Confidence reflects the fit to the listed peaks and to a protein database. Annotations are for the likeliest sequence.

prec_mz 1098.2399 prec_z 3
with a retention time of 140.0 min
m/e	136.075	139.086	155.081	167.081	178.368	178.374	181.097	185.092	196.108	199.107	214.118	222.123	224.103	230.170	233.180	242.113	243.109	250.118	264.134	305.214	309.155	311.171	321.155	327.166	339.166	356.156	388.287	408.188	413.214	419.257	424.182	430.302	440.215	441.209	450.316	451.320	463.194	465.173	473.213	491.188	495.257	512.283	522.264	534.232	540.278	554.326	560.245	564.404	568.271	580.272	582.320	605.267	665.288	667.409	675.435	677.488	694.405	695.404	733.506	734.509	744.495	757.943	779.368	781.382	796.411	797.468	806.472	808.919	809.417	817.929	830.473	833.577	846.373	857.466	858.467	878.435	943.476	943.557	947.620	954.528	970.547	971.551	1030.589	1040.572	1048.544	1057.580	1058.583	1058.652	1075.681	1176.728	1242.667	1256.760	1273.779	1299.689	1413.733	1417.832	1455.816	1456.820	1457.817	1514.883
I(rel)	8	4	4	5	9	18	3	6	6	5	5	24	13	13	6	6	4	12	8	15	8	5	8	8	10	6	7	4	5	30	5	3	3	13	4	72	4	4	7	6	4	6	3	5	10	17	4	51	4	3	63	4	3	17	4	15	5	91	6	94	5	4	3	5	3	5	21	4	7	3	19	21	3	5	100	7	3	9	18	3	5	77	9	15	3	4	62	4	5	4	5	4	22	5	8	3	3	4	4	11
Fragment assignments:
imm. Y 136.075
internal PG 155.081
internal SP-H2O 167.081
internal PT-H2O 181.097
internal SP 185.092
internal PT 199.107
internal NV 214.118
internal PSG-H2O 224.103
internal PSG 242.113
internal QN 243.109
intact tag 305.214
internal PTQ-H2O 309.155
internal PTQ 327.166
internal PPGS 339.166
internal PSGN 356.156
b1 419.257
internal YLY 440.215
internal PTQN 441.209
y1 451.320
internal PTQNV 540.278
a2 554.326
y2 564.404
internal PGSPTQ 568.271
b2 582.320
a3 667.409
y3 677.488
b3 695.404
y4 734.509
y12++ 757.943
y13-H2O++ 797.468
y13++ 806.472
a4 830.473
y5 833.577
b4 858.467
a5 943.557
y6 947.620
b5-NH3 954.528
b5 971.551
a6 1030.589
b6-H2O 1040.572
b6 1058.583
y7-NH3 1058.652
y7 1075.681
y8 1176.728
b8 1242.667
y9-NH3 1256.760
y9 1273.779
b9 1299.689
b10 1413.733
y11 1417.832
y12 1514.883
Top candidate: [+304.2071]-NYLYLSPSGNTS[+79.9663]PPGSPTQNVGLLK[+304.2071] 90%; alternatively [+304.2071]-NYLYLSPSGNT[+79.9663]SPPGSPTQNVGLLK[+304.2071] 5%
Same sequence; the site is what is uncertain.
Modified residues: a TMTpro tag on the N-terminus, phosphorylation on S12 and a TMTpro tag on K25
Molecular formula: C132[13C]14H233N32[15N]4O47P
Theoretical neutral mass: 3291.7038 Da
Mass error: -1.8 ppm
Residues the ladder does not order: P7-S8, T11-S12, G15-S16

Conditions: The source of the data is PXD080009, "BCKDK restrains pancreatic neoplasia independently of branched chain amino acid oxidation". Sample origin: Mus musculus. The sample: material: pancreas tissue; extract: phosphopeptide enrichment (Fe-NTA). The protease used was trypsin. Instrument: Orbitrap Fusion Lumos (fragmentation by HCD).